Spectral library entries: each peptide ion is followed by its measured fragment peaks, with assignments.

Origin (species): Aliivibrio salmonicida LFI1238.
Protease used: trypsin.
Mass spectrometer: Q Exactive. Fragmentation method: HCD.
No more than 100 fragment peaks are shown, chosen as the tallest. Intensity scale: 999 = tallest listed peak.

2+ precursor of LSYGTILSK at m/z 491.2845
70.066   12
72.081   29
84.081   22 = imm. K-NH3
86.097   999 = imm. L/I
110.071   13
120.081   60
125.107   37
128.107   14
129.102   41 = y1-H2O
130.086   15 = y1-NH3
136.076   320 = imm. Y
147.113   32 = y1
155.118   48
173.128   257 = a2
175.119   10
183.113   14 = b2-H2O
201.123   152 = b2
215.139   13 = int. TI
216.134   14 = y2-H2O
221.092   15 = int. YG
223.107   45 = int. SY-CO
233.165   15
234.144   72 = y2
251.102   15 = int. SY
254.149   34 = int. GTI-H2O
272.160   18 = int. GTI
304.129   19 = int. YGT-H2O
322.140   21 = int. YGT
347.229   61 = y3
389.218   11
391.160   16
391.225   11 = y7(2+)
409.171   11 = int. SYGT
417.214   12
435.222   12 = int. YGTI
460.313   17 = y4
486.234   11
504.244   18 = b5-H2O
561.359   15 = y5
618.381   78 = y6
781.443   50 = y7
868.475   23 = y8
Confidence: 0.99

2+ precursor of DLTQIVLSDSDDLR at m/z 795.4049
110.072   32
113.278   28
119.082   65
120.081   59
129.066   31
129.102   86
136.076   95
147.113   53
155.082   30
157.134   36
158.093   33 = y1-NH3
159.092   36
169.134   128
171.113   35
172.072   89
175.119   240 = y1
183.113   77
183.149   53
185.128   34
185.165   92 = int. IV-CO
195.077   48
196.145   31
197.129   129 = int. LT-H2O
200.139   61
201.123   692 = a2
204.134   60
212.103   133 = int. TQ-H2O
213.160   78 = int. IV
214.155   102 = int. QI-CO
215.139   109 = int. LT
217.137   165
225.124   48
229.118   600 = b2
230.113   619 = int. TQ
242.150   103 = int. QI
243.134   71
245.132   199
271.176   37 = y2-NH3
284.160   62
285.156   132
288.203   957 = y2
294.145   42
298.175   55
312.155   380 = b3-H2O
324.192   42
325.187   86 = int. LTQ-H2O
326.171   37
328.186   52
329.182   110
330.166   228 = b3
339.167   39
341.219   50 = int. QIV
342.201   39
343.197   186 = int. LTQ
347.193   60
353.182   36
354.165   38
358.216   44
372.176   35
391.234   72
403.230   183 = y3
423.187   31
425.238   35
440.214   369 = b4-H2O
442.266   54 = int. TQIV
458.224   277 = b4
508.276   29
526.287   34
536.272   29
543.315   65 = a5
553.298   76 = b5-H2O
554.280   50 = b5-NH3
557.293   35
571.309   235 = b5
605.289   377 = y5
621.822   33 = y11-H2O(2+)
652.367   55 = b6-H2O
670.378   76 = b6
689.394   56
701.349   34
720.316   197 = y6
789.334   31 = y7-H2O
802.479   60
807.348   676 = y7
814.435   37
857.519   40
902.425   30 = y8-H2O
920.432   841 = y8
927.517   30
958.564   31
987.522   29
1001.489   48 = y9-H2O
1019.501   999 = y9
1026.459   32
1131.601   62
1132.587   401 = y10
1231.677   38
1243.624   41 = y11-NH3
1260.643   56 = y11
1361.704   36
Confidence: 0.99

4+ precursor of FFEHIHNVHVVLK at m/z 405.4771
120.081   999 = imm. F
127.073   30
129.066   19
129.102   156 = y1-H2O
130.086   106 = y1-NH3
136.076   21
141.066   21
142.123   28
143.118   33
147.113   131 = y1
158.092   13
159.076   82
166.061   19
175.119   76
185.165   16
186.124   13
187.071   25
187.144   625
197.128   19
199.144   18
199.180   22
201.123   13
209.140   17
215.139   129
217.134   42
221.103   27
223.063   17
223.155   37
230.077   13
237.135   27
242.186   15 = y2-H2O
245.128   14
249.098   51
249.123   58
251.150   37
252.108   22
258.107   15
260.197   71 = y2
267.109   44
267.149   80 = a2
277.118   16
295.144   14 = b2
298.200   26 = y5(2+)
312.178   86
318.192   18
333.165   16
336.203   30 = int. VHV
342.524   40
351.177   14 = int. HNV
355.695   12
359.265   43 = y3
369.694   29
389.684   23
392.190   24
399.240   57 = y10(3+)
414.177   37 = int. FEH
419.229   23
425.207   13
425.710   14
434.214   32
436.250   23
440.217   17
441.220   68
444.208   13
448.732   14
449.235   20
458.333   36 = y4
468.760   18
473.285   37 = y8(2+)
491.611   22
493.752   50
499.260   24
499.758   25
507.749   72
513.282   20
519.265   16
524.277   12
527.259   13 = int. FEHI
530.326   18
543.288   47
554.304   46
557.282   30
557.785   36
580.318   18
582.332   17
595.393   32 = y5
598.356   22 = y10(2+)
601.317   21
606.815   13
669.331   43
729.404   33
766.347   22
780.434   25
781.441   36
783.374   137
808.504   21 = y7
828.467   12
877.429   29
896.452   14
928.503   19
Confidence: 0.99